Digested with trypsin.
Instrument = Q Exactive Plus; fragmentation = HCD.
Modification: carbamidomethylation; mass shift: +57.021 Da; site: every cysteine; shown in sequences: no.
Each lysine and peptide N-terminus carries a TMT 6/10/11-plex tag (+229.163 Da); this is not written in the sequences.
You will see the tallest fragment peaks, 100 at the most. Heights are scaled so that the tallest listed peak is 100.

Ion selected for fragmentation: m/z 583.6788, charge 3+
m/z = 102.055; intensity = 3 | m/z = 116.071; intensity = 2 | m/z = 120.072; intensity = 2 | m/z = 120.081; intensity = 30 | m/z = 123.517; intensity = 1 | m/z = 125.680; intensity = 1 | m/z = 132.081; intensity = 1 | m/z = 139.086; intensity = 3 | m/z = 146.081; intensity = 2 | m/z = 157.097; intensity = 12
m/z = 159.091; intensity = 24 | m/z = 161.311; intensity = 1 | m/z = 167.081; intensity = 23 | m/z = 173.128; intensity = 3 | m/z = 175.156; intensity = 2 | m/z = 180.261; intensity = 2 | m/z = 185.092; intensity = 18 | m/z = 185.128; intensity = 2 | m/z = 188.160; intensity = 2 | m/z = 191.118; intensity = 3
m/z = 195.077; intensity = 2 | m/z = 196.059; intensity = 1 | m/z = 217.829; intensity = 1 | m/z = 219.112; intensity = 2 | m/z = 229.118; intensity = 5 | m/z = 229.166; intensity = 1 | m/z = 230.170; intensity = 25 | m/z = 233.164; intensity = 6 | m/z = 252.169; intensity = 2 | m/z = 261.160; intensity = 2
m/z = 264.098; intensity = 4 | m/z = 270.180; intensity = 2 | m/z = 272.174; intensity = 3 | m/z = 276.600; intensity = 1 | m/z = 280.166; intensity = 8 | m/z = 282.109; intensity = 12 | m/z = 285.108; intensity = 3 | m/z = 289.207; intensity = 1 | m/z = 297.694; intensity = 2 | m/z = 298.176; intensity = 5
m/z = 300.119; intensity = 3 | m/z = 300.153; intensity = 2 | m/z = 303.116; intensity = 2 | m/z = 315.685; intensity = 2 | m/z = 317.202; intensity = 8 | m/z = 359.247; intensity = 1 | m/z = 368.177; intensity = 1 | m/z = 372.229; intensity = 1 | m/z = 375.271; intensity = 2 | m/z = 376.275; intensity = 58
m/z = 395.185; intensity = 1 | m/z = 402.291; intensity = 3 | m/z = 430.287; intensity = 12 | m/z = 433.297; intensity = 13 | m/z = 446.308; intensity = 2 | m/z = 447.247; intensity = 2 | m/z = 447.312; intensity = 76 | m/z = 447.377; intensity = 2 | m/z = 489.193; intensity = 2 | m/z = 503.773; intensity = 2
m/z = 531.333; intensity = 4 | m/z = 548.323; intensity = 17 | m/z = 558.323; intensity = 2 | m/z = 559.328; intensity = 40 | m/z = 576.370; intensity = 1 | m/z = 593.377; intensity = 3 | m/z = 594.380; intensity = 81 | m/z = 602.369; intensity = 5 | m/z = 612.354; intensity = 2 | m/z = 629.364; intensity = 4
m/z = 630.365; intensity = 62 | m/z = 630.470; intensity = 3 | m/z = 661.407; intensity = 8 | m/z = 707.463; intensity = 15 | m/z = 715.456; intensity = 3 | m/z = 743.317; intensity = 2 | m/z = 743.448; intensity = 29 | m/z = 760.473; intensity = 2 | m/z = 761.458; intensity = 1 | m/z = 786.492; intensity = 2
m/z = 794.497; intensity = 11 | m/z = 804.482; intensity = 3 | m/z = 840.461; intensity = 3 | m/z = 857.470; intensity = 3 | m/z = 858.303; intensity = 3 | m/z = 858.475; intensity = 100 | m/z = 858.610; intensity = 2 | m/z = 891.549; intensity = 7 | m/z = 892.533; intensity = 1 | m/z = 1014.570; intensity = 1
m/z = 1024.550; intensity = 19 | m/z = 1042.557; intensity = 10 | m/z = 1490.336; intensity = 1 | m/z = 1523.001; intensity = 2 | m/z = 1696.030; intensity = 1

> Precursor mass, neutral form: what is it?
That works out to 1748.015 Da: (m/z − 1.00728) × 3.

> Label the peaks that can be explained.
y1 +K (376.275) | y2 +A (447.312) | y3 +F (594.380) | y3 2+ (297.694) | y4 +L (707.463) | y5 +S (794.497) | y6 +P (891.549) | b1 +S (317.202) | b2 +L (430.287) | b3 +E (559.328) | b4 +A (630.365) | b5 +L (743.448) | b6 +D (858.475) | b8 +PS (1042.557) | y1-NH3 (359.247) | y3-H2O (576.370) | b4-H2O (612.354) | b6-H2O (840.461) | b8-H2O (1024.550) | a1 (289.207) | a2 (402.291) | a3 (531.333) | a4 (602.369) | a5 (715.456) | a8 (1014.570) | int(PS-CO) (157.097) | int(PS-H2O) (167.081) | int(PS) (185.092) | int(AL) (185.128) | int(FA-CO) (191.118) | int(FA) (219.112) | int(LD) (229.118) | int(LF-CO) (233.164) | int(LF) (261.160) | int(PSL-H2O) (280.166) | int(DPS-H2O) (282.109) | int(PSL) (298.176) | int(DPS) (300.119) | int(ALD) (300.153) | immonium E (102.055) | immonium F (120.081) | intact tag (230.170)

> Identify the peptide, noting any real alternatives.
SLEALDPSLFAK
Confidence: very strong

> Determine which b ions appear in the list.
b1, b2, b3, b4, b5, b6 and b8.

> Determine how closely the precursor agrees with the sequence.
The theoretical value, m/z 583.6781, yields a relative error of +1.1 ppm.